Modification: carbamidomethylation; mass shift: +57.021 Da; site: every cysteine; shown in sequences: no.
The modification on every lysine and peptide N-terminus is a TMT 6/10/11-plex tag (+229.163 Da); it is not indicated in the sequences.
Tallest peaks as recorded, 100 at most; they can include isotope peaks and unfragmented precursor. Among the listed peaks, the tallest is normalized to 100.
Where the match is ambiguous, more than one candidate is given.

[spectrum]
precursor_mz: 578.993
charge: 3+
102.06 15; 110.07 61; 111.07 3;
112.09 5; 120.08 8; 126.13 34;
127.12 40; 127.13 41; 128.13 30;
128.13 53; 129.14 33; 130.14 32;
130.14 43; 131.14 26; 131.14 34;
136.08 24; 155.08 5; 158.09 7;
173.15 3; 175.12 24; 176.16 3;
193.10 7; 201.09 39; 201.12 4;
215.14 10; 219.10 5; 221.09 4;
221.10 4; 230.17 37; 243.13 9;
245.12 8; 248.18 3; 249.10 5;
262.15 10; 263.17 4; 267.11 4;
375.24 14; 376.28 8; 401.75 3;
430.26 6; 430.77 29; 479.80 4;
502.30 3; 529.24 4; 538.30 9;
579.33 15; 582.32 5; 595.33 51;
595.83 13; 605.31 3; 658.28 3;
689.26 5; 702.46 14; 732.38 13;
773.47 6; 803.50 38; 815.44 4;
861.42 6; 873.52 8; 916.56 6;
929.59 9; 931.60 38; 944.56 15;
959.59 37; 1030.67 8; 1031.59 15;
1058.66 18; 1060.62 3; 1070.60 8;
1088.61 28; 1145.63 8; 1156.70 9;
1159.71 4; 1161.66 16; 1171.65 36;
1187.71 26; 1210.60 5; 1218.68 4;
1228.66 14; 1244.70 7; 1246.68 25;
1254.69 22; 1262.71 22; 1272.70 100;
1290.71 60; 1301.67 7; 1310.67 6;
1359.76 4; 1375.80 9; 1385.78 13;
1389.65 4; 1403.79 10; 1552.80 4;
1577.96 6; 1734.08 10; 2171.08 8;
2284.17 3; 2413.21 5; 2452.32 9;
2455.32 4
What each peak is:
y2+ 219.10
b2+ 702.46
b4+ 873.52
b5+ 944.56
b6+ 1031.59
b7+ 1088.61
b9+ 1290.71
b10+ 1403.79
y2-H2O+ 201.09
b7-H2O+ 1070.60
b8-H2O+ 1171.65
b9-H2O+ 1272.70
b10-H2O+ 1385.78
a5+ 916.56
a7+ 1060.62
a9+ 1262.71
a10+ 1375.80
imm(E) 102.06
whole tag 230.17
reporter 126.13
reporter 127.12
reporter 127.13
reporter 128.13
reporter 128.13
reporter 129.14
reporter 130.14
reporter 130.14
reporter 131.14
reporter 131.14
Proposed sequence: KDGNASGTTLLEA (firm)
Formula: C68[13C]8H129N17[15N]2O26 | Calculated mass: 1733.9565 Da | Matched intensity: 51% | Bonds covered: 8 of 12 | Observed mass: 1733.957 Da | Cleavage: one end was not made by the enzyme | Order taken from the database: K1-D2, G3-N4, E12-A13

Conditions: The analysed material came from Homo sapiens. Conditions of this sample: material: esophageal biopsy; multiplexed: Barrett's esophagus, paired adjacent normal and non-Barrett's control biopsies. Peptides were produced with trypsin as the protease. Acquisition was done on Q Exactive HF-X. The peak lists were processed by MaxQuant, which moves fragments of known charge to their 1+ m/z.